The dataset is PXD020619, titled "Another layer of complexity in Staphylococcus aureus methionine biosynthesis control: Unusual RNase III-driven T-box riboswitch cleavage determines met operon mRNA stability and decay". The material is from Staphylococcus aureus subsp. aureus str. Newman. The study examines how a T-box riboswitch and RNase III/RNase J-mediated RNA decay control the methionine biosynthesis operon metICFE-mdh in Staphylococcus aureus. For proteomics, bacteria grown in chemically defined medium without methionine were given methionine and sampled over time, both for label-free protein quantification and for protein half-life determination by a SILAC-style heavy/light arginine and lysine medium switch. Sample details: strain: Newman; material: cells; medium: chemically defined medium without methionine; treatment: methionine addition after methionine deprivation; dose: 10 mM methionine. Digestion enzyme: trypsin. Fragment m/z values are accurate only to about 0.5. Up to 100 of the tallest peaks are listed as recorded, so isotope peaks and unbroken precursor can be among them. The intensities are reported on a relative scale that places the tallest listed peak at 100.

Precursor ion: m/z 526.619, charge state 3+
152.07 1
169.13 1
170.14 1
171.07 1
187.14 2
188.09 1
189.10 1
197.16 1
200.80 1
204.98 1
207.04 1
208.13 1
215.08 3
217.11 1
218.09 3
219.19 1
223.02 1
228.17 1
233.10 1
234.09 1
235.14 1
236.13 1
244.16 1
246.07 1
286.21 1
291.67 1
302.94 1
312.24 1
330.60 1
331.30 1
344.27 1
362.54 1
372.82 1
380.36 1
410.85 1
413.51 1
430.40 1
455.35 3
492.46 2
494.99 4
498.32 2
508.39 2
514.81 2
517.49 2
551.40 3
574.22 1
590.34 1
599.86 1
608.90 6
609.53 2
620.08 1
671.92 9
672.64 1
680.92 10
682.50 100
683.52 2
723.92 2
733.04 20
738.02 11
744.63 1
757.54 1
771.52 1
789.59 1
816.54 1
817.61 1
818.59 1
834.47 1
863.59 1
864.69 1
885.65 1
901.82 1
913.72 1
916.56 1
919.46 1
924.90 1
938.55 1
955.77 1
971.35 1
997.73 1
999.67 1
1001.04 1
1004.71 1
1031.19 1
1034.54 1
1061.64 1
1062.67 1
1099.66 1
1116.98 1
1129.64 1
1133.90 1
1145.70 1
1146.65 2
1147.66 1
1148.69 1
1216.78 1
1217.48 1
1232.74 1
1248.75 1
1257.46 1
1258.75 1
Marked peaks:
682.50 y12++
733.04 y13++
680.92 b12++
671.92 b12-H2O++
608.90 y11++
494.99 y9++
218.09 y2
455.35 y12+++
551.40 y10++
215.08 b2
187.14 a2
Best match: LTFDIEDGIIKDAK
Estimated probability: 99%
Other candidates: none
Elemental formula: C71H116N16O24
Theoretical neutral mass: 1576.8348 Da
Backbone bonds with an ion: 6 of 13
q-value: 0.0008
Neutral mass: 1576.835 Da